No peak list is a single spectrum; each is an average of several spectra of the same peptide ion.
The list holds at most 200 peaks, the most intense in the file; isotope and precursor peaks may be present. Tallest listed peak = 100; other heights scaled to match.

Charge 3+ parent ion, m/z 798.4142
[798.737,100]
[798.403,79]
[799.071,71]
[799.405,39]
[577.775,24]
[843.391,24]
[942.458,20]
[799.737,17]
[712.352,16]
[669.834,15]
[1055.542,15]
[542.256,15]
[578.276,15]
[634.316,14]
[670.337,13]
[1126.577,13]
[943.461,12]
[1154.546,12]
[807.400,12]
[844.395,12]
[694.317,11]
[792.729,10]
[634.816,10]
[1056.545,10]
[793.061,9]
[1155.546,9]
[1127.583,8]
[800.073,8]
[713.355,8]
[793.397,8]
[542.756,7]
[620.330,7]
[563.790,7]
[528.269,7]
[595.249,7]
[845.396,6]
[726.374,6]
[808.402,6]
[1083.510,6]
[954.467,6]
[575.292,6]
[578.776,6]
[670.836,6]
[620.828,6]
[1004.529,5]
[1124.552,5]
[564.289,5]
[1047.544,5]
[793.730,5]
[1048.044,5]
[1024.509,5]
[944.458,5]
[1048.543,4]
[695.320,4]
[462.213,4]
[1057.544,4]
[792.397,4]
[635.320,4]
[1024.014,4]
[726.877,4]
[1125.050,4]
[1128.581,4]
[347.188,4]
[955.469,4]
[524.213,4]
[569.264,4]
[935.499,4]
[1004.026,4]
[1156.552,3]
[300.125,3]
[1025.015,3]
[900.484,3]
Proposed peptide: NNASHAVLFEALALVMHLDAEK, near certain
Modified residues: none; Bonds covered: 17 of 21; Order not fixed by the main ion series: N1-A3, A20-K22
Identified fragments: 347.188: y3; 462.213: y4; 575.292: y5; 712.352: y6; 843.391: y7; 942.458: y8; 1055.542: y9; 528.269: y9++; 1126.577: y10; 563.790: y10++; 620.330: y11++; 935.499: y17++; 1004.026: y18++; 1047.544: y19++; 300.125: b3; 524.213: b5; 595.249: b6; 694.317: b7; 807.400: b8; 954.467: b9; 1083.510: b10; 542.256: b10++; 1154.546: b11; 577.775: b11++; 634.316: b12++; 669.834: b13++; 726.374: b14++; 1024.014: b19++; 569.264: b11-NH3++; 792.397: prec-H2O+++; 792.729: prec-NH3+++; 798.403: prec+++; 542.756: b10++ M+1; 564.289: y10++ M+1; 578.276: b11++ M+1; 578.776: b11++ M+2; 620.828: y11++ M+1; 634.816: b12++ M+1; 635.320: b12++ M+2; 670.337: b13++ M+1; 670.836: b13++ M+2; 695.320: b7 M+1; 713.355: y6 M+1; 726.877: b14++ M+1; 793.061: prec-NH3+++ M+1; 793.397: prec-NH3+++ M+2; 793.730: prec-NH3+++ M+3; 798.737: prec+++ M+1; 799.071: prec+++ M+2; 799.405: prec+++ M+3; 808.402: b8 M+1; 844.395: y7 M+1; 845.396: y7 M+2; 943.461: y8 M+1; 944.458: y8 M+2; 955.469: b9 M+1; 1004.529: y18++ M+1; 1024.509: b19++ M+1; 1025.015: b19++ M+2; 1048.044: y19++ M+1; 1048.543: y19++ M+2; 1056.545: y9 M+1; 1057.544: y9 M+2; 1127.583: y10 M+1; 1128.581: y10 M+2; 1155.546: b11 M+1; 1156.552: b11 M+2

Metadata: The sample was obtained from Zea mays. Peptides were fragmented with CID.